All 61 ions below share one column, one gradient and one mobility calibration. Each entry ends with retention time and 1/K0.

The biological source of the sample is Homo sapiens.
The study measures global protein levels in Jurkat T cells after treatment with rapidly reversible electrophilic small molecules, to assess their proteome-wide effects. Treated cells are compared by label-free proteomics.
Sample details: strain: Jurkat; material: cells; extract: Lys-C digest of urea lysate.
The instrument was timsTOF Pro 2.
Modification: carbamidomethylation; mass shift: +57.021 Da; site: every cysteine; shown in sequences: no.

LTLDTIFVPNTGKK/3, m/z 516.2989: 36.5 min, 1/K0 0.797
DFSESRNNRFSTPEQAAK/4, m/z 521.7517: 21.5 min, 1/K0 0.747
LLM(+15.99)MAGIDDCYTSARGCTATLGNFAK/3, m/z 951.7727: 37.2 min, 1/K0 1.024
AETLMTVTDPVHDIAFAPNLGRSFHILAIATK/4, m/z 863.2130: 45.8 min, 1/K0 1.029
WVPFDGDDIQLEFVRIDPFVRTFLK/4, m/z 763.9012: 54.1 min, 1/K0 0.945
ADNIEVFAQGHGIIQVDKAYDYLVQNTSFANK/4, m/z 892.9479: 45.2 min, 1/K0 1.043
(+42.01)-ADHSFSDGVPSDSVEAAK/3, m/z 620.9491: 27.9 min, 1/K0 0.882
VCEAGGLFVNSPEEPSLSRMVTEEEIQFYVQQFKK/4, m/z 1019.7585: 47.3 min, 1/K0 1.137
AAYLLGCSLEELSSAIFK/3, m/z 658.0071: 55.3 min, 1/K0 0.880
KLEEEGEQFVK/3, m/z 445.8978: 23.2 min, 1/K0 0.721
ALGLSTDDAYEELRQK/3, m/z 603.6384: 31.5 min, 1/K0 0.844
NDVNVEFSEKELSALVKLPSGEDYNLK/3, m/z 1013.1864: 42.8 min, 1/K0 1.057
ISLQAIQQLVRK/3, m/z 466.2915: 37.6 min, 1/K0 0.735
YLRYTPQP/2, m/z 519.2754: 25.2 min, 1/K0 0.850
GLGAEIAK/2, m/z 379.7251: 21.9 min, 1/K0 0.709
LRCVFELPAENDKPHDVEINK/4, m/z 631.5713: 29.7 min, 1/K0 0.900
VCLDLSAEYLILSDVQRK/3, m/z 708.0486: 44.4 min, 1/K0 0.927
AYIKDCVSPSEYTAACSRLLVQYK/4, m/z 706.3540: 33.7 min, 1/K0 0.933
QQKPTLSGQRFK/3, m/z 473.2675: 17.2 min, 1/K0 0.781
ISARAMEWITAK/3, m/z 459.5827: 31.9 min, 1/K0 0.733
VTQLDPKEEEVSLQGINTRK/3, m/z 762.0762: 28.2 min, 1/K0 0.999
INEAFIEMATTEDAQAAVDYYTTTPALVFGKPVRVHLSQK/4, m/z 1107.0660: 47.5 min, 1/K0 1.117
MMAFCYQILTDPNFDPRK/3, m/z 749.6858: 42.3 min, 1/K0 0.927
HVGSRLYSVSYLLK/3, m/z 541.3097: 31.4 min, 1/K0 0.839
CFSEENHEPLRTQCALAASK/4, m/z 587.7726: 23.5 min, 1/K0 0.831
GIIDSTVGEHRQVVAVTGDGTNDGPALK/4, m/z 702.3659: 30.7 min, 1/K0 0.936
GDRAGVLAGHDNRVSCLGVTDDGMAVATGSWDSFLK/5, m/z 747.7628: 40.3 min, 1/K0 0.966
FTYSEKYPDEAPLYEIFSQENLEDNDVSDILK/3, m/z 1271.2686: 49.1 min, 1/K0 1.117
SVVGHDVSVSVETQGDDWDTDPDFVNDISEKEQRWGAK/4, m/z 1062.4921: 37.0 min, 1/K0 1.067
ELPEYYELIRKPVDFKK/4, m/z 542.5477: 34.0 min, 1/K0 0.765
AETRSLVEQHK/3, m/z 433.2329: 14.0 min, 1/K0 0.715
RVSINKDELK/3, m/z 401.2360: 17.9 min, 1/K0 0.725
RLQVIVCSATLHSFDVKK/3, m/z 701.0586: 30.3 min, 1/K0 0.939
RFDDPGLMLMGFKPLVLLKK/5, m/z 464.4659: 44.9 min, 1/K0 0.775
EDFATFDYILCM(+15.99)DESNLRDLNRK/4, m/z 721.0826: 43.1 min, 1/K0 0.882
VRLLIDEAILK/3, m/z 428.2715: 37.4 min, 1/K0 0.721
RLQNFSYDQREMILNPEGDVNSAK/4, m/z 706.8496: 32.0 min, 1/K0 0.934
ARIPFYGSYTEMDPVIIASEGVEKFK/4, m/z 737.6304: 44.4 min, 1/K0 0.961
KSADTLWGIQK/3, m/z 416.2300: 27.6 min, 1/K0 0.709
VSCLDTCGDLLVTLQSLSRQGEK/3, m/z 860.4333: 44.3 min, 1/K0 1.042
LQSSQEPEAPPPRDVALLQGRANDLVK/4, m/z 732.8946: 31.8 min, 1/K0 0.956
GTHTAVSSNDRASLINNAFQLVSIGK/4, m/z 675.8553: 39.7 min, 1/K0 0.916
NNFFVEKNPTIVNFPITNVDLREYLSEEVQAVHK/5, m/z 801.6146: 46.1 min, 1/K0 0.991
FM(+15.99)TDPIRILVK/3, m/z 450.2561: 34.8 min, 1/K0 0.750
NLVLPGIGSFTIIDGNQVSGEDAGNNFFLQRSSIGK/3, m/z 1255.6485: 48.9 min, 1/K0 1.130
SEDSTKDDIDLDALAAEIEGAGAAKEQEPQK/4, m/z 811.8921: 41.2 min, 1/K0 1.016
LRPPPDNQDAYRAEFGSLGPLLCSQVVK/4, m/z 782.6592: 39.5 min, 1/K0 1.010
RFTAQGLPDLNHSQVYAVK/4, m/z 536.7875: 30.6 min, 1/K0 0.828
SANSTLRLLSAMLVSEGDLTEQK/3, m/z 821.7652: 47.1 min, 1/K0 1.031
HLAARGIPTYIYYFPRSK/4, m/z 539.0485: 32.4 min, 1/K0 0.822
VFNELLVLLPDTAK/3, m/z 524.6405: 48.4 min, 1/K0 0.797
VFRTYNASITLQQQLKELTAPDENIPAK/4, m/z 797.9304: 39.3 min, 1/K0 1.008
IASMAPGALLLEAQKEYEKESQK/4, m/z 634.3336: 40.4 min, 1/K0 0.893
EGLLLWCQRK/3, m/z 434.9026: 33.0 min, 1/K0 0.735
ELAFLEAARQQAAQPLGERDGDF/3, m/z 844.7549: 40.5 min, 1/K0 0.927
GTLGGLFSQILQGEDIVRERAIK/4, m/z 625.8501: 46.3 min, 1/K0 0.814
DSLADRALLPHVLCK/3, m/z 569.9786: 33.6 min, 1/K0 0.820
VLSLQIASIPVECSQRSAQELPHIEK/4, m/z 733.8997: 37.9 min, 1/K0 0.950
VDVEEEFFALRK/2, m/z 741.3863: 37.7 min, 1/K0 1.010
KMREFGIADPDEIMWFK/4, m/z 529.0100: 40.7 min, 1/K0 0.812
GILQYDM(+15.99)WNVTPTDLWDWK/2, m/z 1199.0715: 51.1 min, 1/K0 1.239